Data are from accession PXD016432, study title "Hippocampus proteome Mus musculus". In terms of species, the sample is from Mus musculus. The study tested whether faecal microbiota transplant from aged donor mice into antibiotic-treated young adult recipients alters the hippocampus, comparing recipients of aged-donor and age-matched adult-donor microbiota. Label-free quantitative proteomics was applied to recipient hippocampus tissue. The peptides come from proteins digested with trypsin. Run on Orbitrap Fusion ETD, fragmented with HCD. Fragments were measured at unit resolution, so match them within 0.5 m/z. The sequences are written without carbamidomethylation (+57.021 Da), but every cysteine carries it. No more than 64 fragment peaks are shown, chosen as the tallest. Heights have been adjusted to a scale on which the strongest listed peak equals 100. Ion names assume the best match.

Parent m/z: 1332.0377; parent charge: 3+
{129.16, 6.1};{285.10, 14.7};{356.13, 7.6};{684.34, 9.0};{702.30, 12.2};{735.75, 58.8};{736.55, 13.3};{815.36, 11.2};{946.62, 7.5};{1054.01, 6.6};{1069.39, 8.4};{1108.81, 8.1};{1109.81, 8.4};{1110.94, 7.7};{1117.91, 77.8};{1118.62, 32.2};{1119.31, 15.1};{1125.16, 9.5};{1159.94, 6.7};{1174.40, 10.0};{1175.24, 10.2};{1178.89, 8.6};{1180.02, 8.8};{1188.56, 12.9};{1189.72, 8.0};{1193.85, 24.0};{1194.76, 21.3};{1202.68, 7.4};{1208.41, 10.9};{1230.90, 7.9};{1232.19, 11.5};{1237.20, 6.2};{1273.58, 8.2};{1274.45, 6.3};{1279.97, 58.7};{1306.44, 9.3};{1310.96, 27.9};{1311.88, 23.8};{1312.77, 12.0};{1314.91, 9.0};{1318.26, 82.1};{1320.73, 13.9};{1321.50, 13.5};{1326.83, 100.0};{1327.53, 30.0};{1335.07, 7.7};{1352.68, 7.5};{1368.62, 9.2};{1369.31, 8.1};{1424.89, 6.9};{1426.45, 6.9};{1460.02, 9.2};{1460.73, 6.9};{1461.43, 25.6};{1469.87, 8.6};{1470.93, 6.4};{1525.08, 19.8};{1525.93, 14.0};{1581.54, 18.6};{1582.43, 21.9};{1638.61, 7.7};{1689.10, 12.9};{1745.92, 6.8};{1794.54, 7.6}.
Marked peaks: none
Candidate sequences: unknown
Observed mass: 3993.091 Da